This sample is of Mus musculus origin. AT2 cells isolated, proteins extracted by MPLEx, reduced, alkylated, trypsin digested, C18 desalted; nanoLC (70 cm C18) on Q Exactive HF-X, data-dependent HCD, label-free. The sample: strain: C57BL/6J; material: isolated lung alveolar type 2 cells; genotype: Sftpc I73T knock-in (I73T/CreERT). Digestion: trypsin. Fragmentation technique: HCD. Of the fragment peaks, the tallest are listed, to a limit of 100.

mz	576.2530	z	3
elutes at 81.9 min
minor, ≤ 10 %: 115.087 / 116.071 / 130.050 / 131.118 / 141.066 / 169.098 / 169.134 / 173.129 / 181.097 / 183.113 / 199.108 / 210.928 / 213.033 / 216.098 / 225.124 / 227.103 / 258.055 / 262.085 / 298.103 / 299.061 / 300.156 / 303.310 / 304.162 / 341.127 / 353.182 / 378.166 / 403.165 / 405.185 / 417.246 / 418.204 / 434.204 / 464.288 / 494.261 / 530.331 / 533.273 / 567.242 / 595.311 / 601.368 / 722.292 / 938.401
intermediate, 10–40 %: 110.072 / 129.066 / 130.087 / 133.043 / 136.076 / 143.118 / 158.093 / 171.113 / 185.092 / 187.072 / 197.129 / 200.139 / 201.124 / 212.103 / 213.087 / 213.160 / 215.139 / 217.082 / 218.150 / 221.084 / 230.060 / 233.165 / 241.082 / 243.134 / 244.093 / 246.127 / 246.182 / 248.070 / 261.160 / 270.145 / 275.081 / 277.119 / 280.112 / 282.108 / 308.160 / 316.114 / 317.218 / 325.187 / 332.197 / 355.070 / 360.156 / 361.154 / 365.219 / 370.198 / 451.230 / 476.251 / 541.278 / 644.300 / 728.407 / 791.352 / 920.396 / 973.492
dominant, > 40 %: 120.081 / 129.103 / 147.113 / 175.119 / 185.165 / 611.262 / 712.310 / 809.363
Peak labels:
mz,ion
175.119,y1+ +R
304.162,y2+ +E
451.230,y3+ +F
611.262,y4+ +C(+57.02)
712.310,y5+ +T
809.363,y6+ +P
405.185,y6++
938.401,y7+ +E
248.070,b2+ +SC(+57.02)
361.154,b3+ +L
158.093,y1-NH3+
434.204,y3-NH3+
791.352,y6-H2O+
920.396,y7-H2O+
230.060,b2-H2O+
298.103,int. EEG-H2O
300.156,int. EGL
316.114,int. EEG
403.165,int. C(+57.02)LE
120.081,imm. F
133.043,imm. C(cam)
Peptide matches:
#1 SC(+57.02)LEEGLEPTC(+57.02)FER (99%)
Mods: carbamidomethylation on C2 and carbamidomethylation on C11; Calculated mass: 1725.7338 Da; Error: +1.9 ppm; Cleavages seen: 9 of 13; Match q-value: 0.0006; Source protein: Flavin-containing monooxygenase 3 (Fmo3, P97501); Protein's organism: Mus musculus; Precursor neutral mass: 1725.737 Da